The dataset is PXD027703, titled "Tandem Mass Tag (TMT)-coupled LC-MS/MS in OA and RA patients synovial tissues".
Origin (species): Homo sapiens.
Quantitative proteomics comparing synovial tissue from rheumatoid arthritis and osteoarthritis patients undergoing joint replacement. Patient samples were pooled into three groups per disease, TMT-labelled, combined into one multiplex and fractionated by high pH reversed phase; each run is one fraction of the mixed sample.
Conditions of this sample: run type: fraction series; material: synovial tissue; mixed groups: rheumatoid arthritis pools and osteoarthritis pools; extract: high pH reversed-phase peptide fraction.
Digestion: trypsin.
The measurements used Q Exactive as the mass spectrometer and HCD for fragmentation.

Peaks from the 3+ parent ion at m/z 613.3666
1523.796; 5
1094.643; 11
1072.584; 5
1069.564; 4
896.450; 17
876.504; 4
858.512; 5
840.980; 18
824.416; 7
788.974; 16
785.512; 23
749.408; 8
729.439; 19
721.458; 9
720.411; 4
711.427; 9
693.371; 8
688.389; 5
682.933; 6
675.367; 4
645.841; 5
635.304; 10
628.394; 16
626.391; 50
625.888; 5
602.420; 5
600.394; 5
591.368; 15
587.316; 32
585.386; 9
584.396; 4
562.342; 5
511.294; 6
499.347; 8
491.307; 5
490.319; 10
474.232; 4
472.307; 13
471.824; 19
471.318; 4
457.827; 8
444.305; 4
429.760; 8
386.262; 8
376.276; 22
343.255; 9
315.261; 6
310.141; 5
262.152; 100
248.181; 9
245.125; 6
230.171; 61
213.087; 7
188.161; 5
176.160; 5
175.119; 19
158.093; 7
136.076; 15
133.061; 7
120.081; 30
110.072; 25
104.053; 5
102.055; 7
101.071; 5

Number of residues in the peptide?
12 residues.

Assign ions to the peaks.
175.119,y1
262.152,y2
474.232,y4
587.316,y5
896.450,y8
343.255,b1
585.386,b3
471.824,b4++
626.391,b7++
682.933,b8++
788.974,b10++
158.093,y1-NH3
245.125,y2-NH3
315.261,a1
444.305,a2
310.141,PPD internal
600.394,ELK(+229.16) internal
635.304,PPDIPD internal
102.055,imm E
230.171,cleaved tag

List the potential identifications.
(+229.16)-LELK(+229.16)PPDIPDSR (prob. 0.99)
Likely interfering peptide: (+229.16)-GVLETFSGTETNK(+229.16) [z=3] - y1 376.276, b2 386.262, y2 490.319, b3 499.347, y3 591.368, y4 720.411, b5 729.439, b6 876.504